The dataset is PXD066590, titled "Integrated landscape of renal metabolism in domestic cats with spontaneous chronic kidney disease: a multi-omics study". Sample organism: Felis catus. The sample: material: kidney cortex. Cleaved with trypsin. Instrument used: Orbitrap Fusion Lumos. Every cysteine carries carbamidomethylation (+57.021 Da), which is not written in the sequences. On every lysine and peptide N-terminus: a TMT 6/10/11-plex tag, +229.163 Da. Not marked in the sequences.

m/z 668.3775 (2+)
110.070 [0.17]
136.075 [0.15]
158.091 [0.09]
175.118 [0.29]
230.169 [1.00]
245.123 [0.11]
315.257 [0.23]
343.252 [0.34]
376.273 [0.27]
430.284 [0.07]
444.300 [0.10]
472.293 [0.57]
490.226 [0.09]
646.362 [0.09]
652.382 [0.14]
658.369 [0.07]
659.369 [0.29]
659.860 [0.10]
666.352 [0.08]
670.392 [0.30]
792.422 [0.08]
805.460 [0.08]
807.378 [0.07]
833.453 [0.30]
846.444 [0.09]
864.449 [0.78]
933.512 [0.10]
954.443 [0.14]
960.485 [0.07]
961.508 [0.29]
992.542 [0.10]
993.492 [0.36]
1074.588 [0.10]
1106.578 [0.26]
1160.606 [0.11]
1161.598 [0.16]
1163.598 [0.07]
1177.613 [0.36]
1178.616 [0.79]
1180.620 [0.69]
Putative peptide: LEPTYQLSR (99%)
Formula: C57[13C]4H99N14[15N]O18
Theoretical neutral mass: 1334.7397 Da
Share of listed intensity explained: 63%
Cleavages seen: 7 of 8
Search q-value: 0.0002
Source protein: Syntaxin binding protein 2 (STXBP2, A0ABI8ABW8)
Precursor neutral mass: 1334.740 Da
Order not fixed by the main ion series: P3-T4
Marked peaks:
230.169	intact tag
864.449	y7
472.293	b2
993.492	y8
343.252	b1
670.392	b4
833.453	b5
659.369	parent-H2O²⁺
961.508	b6
175.118	y1
315.257	a1
136.075	imm(Y)
652.382	b4-H2O
245.123	y2-NH3
1074.588	b7
444.300	a2
659.860	parent-NH3²⁺
933.512	a6
158.091	y1-NH3
490.226	PTYQ internal
846.444	y7-H2O
805.460	a5
666.352	y5